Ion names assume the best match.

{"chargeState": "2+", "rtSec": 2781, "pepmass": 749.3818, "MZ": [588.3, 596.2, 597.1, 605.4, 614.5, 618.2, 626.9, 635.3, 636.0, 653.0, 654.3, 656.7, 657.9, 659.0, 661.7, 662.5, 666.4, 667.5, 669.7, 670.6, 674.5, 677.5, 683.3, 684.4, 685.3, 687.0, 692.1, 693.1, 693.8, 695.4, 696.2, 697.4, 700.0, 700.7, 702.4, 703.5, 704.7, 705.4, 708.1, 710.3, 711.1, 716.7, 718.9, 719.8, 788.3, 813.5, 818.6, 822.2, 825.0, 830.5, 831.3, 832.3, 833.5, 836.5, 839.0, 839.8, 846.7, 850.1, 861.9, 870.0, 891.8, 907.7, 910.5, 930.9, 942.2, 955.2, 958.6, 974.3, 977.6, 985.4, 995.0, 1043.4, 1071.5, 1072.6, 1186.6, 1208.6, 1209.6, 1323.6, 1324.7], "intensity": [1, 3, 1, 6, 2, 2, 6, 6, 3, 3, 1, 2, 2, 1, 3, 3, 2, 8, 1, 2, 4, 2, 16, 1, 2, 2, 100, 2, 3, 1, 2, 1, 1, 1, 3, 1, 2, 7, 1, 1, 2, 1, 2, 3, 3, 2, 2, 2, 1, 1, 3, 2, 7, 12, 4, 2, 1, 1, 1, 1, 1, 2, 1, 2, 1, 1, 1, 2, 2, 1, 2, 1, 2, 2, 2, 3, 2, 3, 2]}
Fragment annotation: y5+ at 702.4, y6+ at 831.3, y10++ at 635.3, y11++ at 692.1, b6+ at 667.5, b11+ at 1323.6, y5-NH3+ at 685.3, y11-H2O++ or y11-NH3++ at 683.3, y5+ isotope at 703.5, y6+ isotope at 832.3, b11+ isotope at 1324.7
Assignment: DLPANRENYIHR (confidence 99%)
Elemental formula: C64H100N22O20; Theoretical neutral mass: 1496.7484 Da; Precursor mass error: +0.4 ppm; Explained intensity: 49%; Bonds covered: 5 of 11; Order not fixed by the main ion series: P3-R6, N8-H11

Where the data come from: The biological material was derived from Schizosaccharomyces pombe OY26. Sample details: strain: oy26; material: whole cell lysate; extract: in-gel digest with AspN. Enzyme used for proteolysis: Asp-N. Spectra were acquired by CID fragmentation; the instrument was LTQ Orbitrap Elite. Expect fragment mass errors of up to 0.5 m/z.